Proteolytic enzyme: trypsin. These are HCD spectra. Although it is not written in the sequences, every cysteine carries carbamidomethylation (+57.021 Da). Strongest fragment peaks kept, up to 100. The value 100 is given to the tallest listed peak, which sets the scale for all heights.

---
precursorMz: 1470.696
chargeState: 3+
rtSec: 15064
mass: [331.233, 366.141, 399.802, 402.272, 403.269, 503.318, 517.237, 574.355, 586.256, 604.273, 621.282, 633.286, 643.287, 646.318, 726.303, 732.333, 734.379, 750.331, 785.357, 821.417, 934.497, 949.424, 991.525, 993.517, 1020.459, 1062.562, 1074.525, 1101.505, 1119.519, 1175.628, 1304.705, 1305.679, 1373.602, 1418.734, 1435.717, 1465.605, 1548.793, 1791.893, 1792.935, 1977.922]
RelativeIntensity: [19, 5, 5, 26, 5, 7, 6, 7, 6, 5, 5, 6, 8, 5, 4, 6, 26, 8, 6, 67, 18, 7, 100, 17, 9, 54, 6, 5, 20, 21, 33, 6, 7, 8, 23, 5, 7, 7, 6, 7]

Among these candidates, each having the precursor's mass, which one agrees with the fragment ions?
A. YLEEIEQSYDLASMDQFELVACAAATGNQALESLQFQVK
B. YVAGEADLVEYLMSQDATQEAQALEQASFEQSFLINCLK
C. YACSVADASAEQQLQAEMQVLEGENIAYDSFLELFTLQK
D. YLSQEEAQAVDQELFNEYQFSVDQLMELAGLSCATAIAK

Best fit: D
b and y ions matched: 0 for A, 0 for B, 0 for C and 19 for D.

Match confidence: 99%
Ions assigned:
- y3, 331.233
- y4, 402.272
- y5, 503.318
- y6, 574.355
- y7, 734.379
- y8, 821.417
- y9, 934.497
- y10, 991.525
- y11, 1062.562
- y12, 1175.628
- y13, 1304.705
- y14, 1435.717
- y15, 1548.793
- y17, 1791.893
- b5, 621.282
- b6, 750.331
- b8, 949.424
- b9, 1020.459
- b10, 1119.519
- b5-17, 604.273
- b6-18, 732.333
- b10-18, 1101.505